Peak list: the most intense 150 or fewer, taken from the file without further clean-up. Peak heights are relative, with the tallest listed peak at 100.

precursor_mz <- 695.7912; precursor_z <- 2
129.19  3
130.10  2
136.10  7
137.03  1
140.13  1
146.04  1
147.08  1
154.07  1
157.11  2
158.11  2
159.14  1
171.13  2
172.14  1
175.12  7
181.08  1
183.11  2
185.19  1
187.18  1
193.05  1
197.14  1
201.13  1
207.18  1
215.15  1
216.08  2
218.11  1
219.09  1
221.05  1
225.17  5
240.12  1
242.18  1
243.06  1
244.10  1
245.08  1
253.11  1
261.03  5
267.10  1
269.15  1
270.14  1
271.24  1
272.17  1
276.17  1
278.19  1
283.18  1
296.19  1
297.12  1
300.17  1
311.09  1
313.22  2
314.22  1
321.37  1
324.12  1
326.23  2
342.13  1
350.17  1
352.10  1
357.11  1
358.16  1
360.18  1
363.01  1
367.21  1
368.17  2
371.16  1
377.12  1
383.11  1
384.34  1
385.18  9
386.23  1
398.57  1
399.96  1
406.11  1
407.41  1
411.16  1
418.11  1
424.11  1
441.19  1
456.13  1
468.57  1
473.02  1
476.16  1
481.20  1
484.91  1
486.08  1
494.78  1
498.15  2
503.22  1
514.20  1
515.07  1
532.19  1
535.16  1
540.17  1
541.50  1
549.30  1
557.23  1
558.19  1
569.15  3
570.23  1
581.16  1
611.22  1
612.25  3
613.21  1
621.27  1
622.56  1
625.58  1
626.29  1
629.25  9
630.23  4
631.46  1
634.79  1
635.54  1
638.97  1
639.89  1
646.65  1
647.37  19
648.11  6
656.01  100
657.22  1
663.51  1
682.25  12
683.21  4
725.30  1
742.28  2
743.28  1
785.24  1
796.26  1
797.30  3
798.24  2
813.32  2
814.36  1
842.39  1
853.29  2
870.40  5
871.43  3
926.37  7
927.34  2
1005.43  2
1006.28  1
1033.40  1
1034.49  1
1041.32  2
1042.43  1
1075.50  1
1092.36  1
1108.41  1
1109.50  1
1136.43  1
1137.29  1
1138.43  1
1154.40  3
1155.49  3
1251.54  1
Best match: RLDEDLAGY[Phospho]CR
Confidence: 90%
Mass error: -5.0 ppm
Intensity explained: 16%
Bonds covered: 5 of 10
From protein: 2',3'-cyclic-nucleotide 3'-phosphodiesterase (Cnp, P16330)
Fragment matches: 175.12 [y1], 385.18 [b3], 629.25 [b5], 742.28 [b6], 870.40 [b8], 157.11 [y1-H2O], 261.03 [y2-NH3], 368.17 [b3-NH3], 612.25 [b5-NH3], 129.19 [a1], 386.23 [b3 isotope], 613.21 [b5-NH3 isotope], 630.23 [b5 isotope], 743.28 [b6 isotope], 871.43 [b8 isotope]

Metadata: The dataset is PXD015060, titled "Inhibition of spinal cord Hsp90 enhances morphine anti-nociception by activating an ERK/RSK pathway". Species of origin: Mus musculus. The study asks how inhibiting Hsp90 in the spinal cord changes mu-opioid receptor signaling and morphine pain relief in mice. For proteomics, spinal cord lysates from mice treated intrathecally with the Hsp90 inhibitor 17-AAG or with vehicle (3 mice each) were compared by label-free quantitative proteomics. Sample conditions: material: spinal cord lysate; extract: SDS-PAGE gel slice, in-gel trypsin digest. Spectra from Orbitrap Fusion Lumos. The fragment scans are low resolution (about ±0.5 m/z).